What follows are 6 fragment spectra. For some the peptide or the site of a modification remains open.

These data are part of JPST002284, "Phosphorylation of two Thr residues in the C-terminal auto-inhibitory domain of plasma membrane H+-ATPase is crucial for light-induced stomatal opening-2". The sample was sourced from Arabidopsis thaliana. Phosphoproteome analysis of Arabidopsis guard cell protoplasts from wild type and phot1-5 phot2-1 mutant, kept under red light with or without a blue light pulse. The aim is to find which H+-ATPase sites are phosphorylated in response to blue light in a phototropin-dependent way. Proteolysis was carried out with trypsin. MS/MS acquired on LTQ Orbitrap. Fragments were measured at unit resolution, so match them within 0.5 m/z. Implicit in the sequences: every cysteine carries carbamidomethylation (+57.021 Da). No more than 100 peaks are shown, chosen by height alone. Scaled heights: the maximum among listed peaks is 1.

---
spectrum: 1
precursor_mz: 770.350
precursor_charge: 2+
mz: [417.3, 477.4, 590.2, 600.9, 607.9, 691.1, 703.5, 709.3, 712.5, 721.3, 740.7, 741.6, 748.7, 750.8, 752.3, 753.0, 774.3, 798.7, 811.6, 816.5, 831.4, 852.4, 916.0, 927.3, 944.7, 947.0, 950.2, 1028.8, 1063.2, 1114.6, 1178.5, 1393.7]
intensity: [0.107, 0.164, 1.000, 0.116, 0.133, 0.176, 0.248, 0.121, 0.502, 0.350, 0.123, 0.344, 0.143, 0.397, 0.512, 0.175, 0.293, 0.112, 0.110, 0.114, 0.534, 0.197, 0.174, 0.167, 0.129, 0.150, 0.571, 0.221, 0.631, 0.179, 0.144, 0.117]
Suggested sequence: (+42.01)-SSS(+79.97)PDIAGILDNTK
ID confidence: more likely than not
Also possible: (+42.01)-SS(+79.97)SPDIAGILDNTK (less likely); (+42.01)-S(+79.97)SSPDIAGILDNTK (less likely)
Localization is not certain.
Observed mass: 1538.685 Da
Fragment matches, assuming the first: y4 at 477.4; y5 at 590.2; y6 at 703.5; y8 at 831.4; y9 at 944.7; b6 at 709.3; b9 at 950.2; b10 at 1063.2; b11 at 1178.5; b6-18 at 691.1; b9-98 at 852.4; b13 or y13-17 at 1393.7; precursor-98^2 at 721.3

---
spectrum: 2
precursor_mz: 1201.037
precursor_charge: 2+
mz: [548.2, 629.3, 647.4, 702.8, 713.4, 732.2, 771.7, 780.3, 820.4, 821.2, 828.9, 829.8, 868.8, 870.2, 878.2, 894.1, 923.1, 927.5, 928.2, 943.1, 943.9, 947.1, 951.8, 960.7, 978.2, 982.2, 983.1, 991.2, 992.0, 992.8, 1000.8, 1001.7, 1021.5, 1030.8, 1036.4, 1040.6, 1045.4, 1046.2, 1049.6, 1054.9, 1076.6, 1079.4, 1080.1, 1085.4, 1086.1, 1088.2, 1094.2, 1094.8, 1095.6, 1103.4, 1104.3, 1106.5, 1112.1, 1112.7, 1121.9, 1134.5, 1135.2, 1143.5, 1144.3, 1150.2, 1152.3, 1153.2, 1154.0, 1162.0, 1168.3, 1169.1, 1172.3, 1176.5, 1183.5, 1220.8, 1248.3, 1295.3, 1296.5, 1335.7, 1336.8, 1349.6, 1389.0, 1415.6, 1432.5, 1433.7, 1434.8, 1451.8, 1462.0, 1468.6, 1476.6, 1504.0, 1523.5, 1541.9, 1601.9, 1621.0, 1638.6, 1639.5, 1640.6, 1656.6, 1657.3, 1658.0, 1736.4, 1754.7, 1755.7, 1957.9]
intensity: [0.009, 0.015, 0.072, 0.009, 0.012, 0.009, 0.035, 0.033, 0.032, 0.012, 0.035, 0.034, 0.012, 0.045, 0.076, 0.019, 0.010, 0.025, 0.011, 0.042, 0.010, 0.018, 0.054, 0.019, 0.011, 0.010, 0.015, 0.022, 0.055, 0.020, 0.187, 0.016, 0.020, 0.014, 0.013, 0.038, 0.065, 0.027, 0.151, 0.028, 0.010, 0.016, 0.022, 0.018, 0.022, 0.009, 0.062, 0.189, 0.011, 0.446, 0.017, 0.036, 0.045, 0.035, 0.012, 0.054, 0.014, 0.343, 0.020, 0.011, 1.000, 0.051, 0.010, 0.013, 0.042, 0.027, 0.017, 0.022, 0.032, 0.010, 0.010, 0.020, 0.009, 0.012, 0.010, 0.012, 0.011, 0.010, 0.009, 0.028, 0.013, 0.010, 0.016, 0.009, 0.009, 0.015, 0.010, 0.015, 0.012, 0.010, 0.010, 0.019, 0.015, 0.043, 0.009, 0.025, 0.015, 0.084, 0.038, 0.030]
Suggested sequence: GFVPFVPGS(+79.97)PTERS(+79.97)SHDLSKP
ID confidence: less likely
Also possible: GFVPFVPGS(+79.97)PTERSS(+79.97)HDLSKP (less likely); GFVPFVPGS(+79.97)PTERSSHDLS(+79.97)KP (less likely)
Localization is not certain.
Observed mass: 2400.059 Da
Fragment matches, assuming the first: y9 at 1106.5; y15 at 1754.7; y16^2 at 927.5; y18^2 at 1049.6; b6 at 647.4; b17 at 1957.9; b20^2 at 1143.5; y12-98 at 1335.7; y14-98^2 at 780.3; y14-18^2 at 820.4; y15-98 at 1656.6; y15-98^2 at 828.9; y17-18^2 at 992.0; y18-18^2 at 1040.6; b20-98^2 at 1094.8; y17^2 or y18-98^2 at 1000.8; precursor-98^2 at 1152.3; y12-98 13C at 1336.8

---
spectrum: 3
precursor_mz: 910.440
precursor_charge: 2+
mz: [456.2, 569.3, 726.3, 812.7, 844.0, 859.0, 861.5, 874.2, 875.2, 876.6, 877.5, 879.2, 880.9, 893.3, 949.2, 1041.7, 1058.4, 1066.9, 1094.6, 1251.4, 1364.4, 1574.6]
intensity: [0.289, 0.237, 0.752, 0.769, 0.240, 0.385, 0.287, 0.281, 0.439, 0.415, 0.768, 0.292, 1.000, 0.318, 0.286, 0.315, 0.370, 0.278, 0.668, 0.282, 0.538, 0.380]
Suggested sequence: TESS(+79.97)LQPEGELLPIIN
ID confidence: about even
Also possible: TES(+79.97)SLQPEGELLPIIN (less likely)
Localization is not certain.
Observed mass: 1818.865 Da
Fragment matches, assuming the first: y4 at 456.2; y5 at 569.3; y10 at 1094.6; b6 at 726.3; b11 at 1251.4; b12 at 1364.4; b14 at 1574.6; precursor-98^2 at 861.5

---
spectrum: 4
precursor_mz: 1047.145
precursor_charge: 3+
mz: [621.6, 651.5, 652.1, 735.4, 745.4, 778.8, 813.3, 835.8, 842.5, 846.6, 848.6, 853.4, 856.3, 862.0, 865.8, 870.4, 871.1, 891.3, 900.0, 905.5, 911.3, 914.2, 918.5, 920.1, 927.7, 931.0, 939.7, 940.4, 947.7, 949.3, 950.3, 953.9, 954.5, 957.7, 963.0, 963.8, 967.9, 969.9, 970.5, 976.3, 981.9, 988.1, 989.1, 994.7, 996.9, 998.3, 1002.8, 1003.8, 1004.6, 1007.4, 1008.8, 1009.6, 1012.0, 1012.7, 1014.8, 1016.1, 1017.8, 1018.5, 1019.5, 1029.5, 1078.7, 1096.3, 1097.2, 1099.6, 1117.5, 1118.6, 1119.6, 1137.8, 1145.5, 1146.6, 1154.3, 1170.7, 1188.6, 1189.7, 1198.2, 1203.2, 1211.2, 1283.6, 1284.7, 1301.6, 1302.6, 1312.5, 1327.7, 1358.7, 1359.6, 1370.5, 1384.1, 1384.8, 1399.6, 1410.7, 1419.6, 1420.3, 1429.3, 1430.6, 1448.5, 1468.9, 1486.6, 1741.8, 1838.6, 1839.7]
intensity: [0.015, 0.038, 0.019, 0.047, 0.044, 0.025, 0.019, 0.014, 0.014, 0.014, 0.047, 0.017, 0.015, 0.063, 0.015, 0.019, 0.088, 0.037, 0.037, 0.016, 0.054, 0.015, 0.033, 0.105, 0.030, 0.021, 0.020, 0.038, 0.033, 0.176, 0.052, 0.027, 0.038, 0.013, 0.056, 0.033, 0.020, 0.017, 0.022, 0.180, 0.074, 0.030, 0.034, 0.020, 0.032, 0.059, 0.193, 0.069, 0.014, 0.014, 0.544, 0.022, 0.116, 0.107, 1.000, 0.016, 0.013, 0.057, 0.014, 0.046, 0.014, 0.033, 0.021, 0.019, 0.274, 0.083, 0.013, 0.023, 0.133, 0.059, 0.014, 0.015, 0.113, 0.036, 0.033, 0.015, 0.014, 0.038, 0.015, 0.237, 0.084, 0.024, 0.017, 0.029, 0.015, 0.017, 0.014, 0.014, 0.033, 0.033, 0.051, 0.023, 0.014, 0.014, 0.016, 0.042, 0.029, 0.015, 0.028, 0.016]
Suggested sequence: KKDEEDTTAVAIGGS(+79.97)ASSS(+79.97)PVTLNGGGFVGK
ID confidence: about even
Also possible: KKDEEDTTAVAIGGS(+79.97)AS(+79.97)SSPVTLNGGGFVGK (less likely); KKDEEDTTAVAIGGSAS(+79.97)SS(+79.97)PVTLNGGGFVGK (less likely); KKDEEDTTAVAIGGS(+79.97)ASS(+79.97)SPVTLNGGGFVGK (less likely)
Localization is not certain.
Observed mass: 3138.413 Da
Fragment matches, assuming the first: y12 at 1145.5; y13 at 1312.5; y14 at 1399.6; y15 at 1486.6; y18^2 at 891.3; y19 at 1838.6; y19^2 at 920.1; y20^2 at 976.3; y21^2 at 1012.0; y25^2 at 1198.2; b6 at 745.4; b9 at 1018.5; b10 at 1117.5; b11 at 1188.6; b13 at 1358.7; b29^2 at 1468.9; y21-98^2 at 963.0; y21-18^2 at 1002.8; b12-18 at 1283.6; b17^2 or y19-98^2 at 871.1; y10 or b19-98^2 at 949.3; b12 or y14-98 at 1301.6; precursor-98^3 at 1014.8; b9 13C at 1019.5; b10 13C at 1118.6; b11 13C at 1189.7; b12-18 13C at 1284.7; b13 13C at 1359.6; y19 13C at 1839.7

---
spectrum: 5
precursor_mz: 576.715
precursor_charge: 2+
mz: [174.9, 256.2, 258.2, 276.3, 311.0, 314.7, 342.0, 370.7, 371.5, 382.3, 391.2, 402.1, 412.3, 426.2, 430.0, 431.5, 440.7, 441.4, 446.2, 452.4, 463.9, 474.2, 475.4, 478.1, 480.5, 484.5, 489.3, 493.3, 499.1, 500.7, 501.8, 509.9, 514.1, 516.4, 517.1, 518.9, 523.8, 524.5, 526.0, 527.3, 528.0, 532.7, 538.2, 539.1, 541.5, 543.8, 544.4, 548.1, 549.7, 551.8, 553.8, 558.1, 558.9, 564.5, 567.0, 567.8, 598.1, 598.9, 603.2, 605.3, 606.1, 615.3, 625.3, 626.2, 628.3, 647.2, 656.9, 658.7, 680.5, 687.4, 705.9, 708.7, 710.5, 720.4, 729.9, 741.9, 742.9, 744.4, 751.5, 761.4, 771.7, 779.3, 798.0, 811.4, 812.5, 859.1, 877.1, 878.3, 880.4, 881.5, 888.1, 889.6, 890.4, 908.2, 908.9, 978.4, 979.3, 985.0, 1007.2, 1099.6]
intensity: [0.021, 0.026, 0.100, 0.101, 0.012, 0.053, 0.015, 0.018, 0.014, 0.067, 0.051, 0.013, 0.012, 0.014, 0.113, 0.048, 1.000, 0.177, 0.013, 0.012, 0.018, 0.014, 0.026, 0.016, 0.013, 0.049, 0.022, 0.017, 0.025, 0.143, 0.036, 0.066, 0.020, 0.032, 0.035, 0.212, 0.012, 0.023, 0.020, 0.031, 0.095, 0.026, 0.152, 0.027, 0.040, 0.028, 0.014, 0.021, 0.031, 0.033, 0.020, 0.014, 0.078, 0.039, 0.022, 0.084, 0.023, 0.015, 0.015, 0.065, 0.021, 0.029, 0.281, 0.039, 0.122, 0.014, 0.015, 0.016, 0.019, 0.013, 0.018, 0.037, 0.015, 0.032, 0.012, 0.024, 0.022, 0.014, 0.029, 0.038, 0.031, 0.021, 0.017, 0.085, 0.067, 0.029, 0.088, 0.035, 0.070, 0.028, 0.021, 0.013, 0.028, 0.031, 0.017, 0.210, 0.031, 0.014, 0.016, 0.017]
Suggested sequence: SSS(+79.97)WSFDEK
ID confidence: almost certain
Also possible: n/a
Observed mass: 1151.415 Da
Fragment matches: y2 at 276.3; y3 at 391.2; y4 at 538.2; y5 at 625.3; y6 at 811.4; y7 at 978.4; b5 at 615.3; b7 at 877.1; y2-18 at 258.2; y7-98 at 880.4; y7-98^2 at 440.7; b4-98 at 430.0; b5-98 at 517.1; b7-98 at 779.3; b8-98 at 908.2; precursor-18^2 at 567.8; y4 13C at 539.1; y5 13C at 626.2; b7 13C at 878.3; y7-98 13C at 881.5; y7 13C at 979.3

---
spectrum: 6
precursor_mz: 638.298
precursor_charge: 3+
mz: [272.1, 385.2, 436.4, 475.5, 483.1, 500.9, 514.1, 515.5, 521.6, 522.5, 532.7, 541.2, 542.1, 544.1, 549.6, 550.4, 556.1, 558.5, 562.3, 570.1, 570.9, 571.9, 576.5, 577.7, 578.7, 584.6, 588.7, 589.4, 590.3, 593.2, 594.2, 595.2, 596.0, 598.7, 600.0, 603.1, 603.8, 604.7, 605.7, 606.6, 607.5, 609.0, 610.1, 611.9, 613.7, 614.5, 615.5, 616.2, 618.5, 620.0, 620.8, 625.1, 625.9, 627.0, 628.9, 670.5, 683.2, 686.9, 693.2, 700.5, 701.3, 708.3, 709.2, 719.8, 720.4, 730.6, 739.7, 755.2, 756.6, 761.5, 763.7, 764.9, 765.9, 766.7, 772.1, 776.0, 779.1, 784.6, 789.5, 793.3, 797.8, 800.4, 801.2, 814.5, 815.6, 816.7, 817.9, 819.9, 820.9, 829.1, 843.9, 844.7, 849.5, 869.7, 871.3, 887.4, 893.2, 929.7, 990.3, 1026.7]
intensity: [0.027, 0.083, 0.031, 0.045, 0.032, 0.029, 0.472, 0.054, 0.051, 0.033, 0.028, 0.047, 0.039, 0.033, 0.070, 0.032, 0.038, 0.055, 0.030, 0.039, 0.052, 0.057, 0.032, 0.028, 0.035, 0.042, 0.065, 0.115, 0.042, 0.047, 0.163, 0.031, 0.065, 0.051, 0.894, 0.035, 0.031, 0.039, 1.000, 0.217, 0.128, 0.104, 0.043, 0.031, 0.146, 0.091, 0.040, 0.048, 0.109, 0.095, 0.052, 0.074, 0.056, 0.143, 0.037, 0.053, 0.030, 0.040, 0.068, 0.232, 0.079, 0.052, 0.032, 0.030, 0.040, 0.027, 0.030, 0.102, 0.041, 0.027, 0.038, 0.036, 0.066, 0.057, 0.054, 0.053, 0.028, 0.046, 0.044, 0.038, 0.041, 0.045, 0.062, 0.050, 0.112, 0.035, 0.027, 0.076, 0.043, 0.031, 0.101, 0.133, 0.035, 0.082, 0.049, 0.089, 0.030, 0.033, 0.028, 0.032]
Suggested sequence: KSS(+79.97)DKFNPNDSVEIPR
ID confidence: highly likely
Also possible: KS(+79.97)SDKFNPNDSVEIPR (less likely)
Localization is not certain.
Observed mass: 1911.872 Da
Fragment matches, assuming the first: y3 at 385.2; y7 at 815.6; y9 at 1026.7; b7 at 887.4; y15-98^2 at 843.9; b6-18 at 755.2; b7-98 at 789.5; b9-98^2 at 500.9; y9^2 or y4 at 514.1; y6 or b12^2 at 700.5; precursor-98^3 at 605.7; y7 13C at 816.7